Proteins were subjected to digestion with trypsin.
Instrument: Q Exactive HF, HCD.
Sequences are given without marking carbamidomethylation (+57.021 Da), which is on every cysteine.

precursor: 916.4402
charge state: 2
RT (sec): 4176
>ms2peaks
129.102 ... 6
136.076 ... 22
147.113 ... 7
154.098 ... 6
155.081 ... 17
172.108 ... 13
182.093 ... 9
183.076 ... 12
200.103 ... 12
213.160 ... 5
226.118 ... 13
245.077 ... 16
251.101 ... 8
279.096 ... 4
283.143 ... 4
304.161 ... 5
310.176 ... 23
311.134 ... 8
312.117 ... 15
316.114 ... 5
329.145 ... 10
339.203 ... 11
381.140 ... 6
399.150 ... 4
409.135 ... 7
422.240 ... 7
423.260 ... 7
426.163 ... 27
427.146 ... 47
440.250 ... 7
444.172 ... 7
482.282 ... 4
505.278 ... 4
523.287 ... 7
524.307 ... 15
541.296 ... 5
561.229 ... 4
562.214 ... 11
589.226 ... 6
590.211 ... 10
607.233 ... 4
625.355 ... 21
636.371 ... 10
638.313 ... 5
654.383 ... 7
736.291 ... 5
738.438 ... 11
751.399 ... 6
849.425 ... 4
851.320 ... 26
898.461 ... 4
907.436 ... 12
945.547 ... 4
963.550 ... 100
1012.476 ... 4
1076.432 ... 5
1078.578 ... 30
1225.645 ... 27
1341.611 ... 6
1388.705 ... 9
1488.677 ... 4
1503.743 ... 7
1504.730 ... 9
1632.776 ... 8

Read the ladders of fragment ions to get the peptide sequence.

The neutral mass is 1830.866 Da for the 2+ precursor at m/z 916.4402.

y series, read from the C-terminus, beginning at water plus a proton (19.018):
y1 147.113: +128.095 = K
y2 310.176: +163.063 = Y
y3 423.260: +113.084 = L/I
y4 524.307: +101.047 = T
y5 625.355: +101.048 = T
y6 738.438: +113.083 = L/I
y8 963.550: +225.112 = a gap that fits P + Q (order open)
y9 1078.578: +115.028 = D
y10 1225.645: +147.067 = F
y11 1388.705: +163.060 = Y
y12 1503.743: +115.038 = D
y13 1632.776: +129.033 = E
Subtracting the last y ion from MH+: 199.10 = a gap that fits A + Q (order open)

Starting from a proton (1.007), the b series reads from the N-terminus:
b2 200.103: +199.096 = a gap that fits A + Q (order open)
b3 329.145: +129.042 = E
b4 444.172: +115.027 = D
b5 607.233: +163.061 = Y

These singly charged ions give only part of the sequence: <199.096>EDYFD<225.112>LTTLYK. L = Leu or Ile.

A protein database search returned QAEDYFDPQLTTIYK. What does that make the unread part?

Gap 199.096 -> QA (199.096)
Gap 225.112 -> PQ (225.111)
Peptide mass: 1830.868 Da (calculated).

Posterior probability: 0.99
Marked peaks: 129.10 [y1-18] | 136.08 [imm Y] | 147.11 [y1] | 172.11 [a2] | 182.09 [b2-18] | 183.08 [b2-17] | 200.10 [b2] | 226.12 [internal PQ] | 245.08 [internal ED] | 251.10 [internal DY-28] | 279.10 [internal DY] | 310.18 [y2] | 311.13 [b3-18] | 312.12 [b3-17] | 316.11 [internal AED] | 329.15 [b3] | 339.20 [internal PQL] | 423.26 [y3] | 426.16 [b4-18] | 427.15 [b4-17] | 440.25 [internal PQLT] | 444.17 [b4] | 482.28 [y8^2+] | 524.31 [y4] | 541.30 [internal PQLTT] | 589.23 [b5-18] | 590.21 [b5-17] | 607.23 [b5] | 625.36 [y5] | 654.38 [internal PQLTTI] | 736.29 [b6-18] | 738.44 [y6] | 851.32 [b7-18] | 907.44 [precursor-18^2+] | 945.55 [y8-18] | 963.55 [y8] | 1076.43 [b9-18] | 1078.58 [y9] | 1225.65 [y10] | 1388.71 [y11] | 1503.74 [y12] | 1632.78 [y13]